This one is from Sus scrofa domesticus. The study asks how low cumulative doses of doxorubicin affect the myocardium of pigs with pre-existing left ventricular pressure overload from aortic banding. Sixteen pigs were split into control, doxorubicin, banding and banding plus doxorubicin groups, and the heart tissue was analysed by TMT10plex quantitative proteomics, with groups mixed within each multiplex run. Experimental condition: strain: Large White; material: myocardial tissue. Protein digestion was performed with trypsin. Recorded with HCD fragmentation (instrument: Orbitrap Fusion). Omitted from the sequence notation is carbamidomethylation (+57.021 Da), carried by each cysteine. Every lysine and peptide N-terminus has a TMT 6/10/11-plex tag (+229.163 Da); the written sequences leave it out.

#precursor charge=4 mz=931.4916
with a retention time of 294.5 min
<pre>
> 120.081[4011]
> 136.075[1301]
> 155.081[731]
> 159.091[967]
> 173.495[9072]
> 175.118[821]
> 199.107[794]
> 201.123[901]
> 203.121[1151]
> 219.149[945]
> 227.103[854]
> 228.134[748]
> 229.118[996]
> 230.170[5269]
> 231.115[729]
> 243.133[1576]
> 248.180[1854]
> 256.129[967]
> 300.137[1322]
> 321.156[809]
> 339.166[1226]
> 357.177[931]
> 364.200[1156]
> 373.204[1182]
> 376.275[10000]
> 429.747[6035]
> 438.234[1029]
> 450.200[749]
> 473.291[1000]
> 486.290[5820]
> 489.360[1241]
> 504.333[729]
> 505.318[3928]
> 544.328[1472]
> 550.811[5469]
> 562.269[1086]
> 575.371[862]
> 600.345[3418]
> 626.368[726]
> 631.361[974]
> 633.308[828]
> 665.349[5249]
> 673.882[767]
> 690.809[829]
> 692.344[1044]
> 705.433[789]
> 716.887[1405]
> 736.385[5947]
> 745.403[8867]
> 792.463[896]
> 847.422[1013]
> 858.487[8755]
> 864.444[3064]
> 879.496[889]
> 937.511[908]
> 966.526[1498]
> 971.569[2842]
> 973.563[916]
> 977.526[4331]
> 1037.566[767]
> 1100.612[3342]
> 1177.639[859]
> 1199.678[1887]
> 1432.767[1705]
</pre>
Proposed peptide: ATAASNLIEVFVDGQSVMVEPGTTVLQACEK - 0.99
Modifications: only the fixed ones; Calculated mass: 3721.9312 Da; Backbone bonds with an ion: 16 of 30; Neutral mass: 3721.937 Da; Termini: one end was not made by the enzyme
Assigned peaks:
120.081: immonium F
155.081: internal PG
199.107: internal EP-CO
201.123: internal TV
203.121: internal VM-CO
227.103: internal EP
228.134: internal NL
229.118: internal EV
230.170: tag ion
231.115: internal VM
243.133: internal IE
256.129: internal PGT
357.177: internal PGTT
376.275: y(1)
473.291: b(3)
505.318: y(2)
544.328: b(4)
631.361: b(5)
665.349: y(3)
716.887: y(11) 2+
736.385: y(4)
745.403: b(6)
847.422: y(5)-NH3
858.487: b(7)
864.444: y(5)
971.569: b(8)
977.526: y(6)
1100.612: b(9)
1177.639: y(8)
1199.678: b(10)
1432.767: y(11)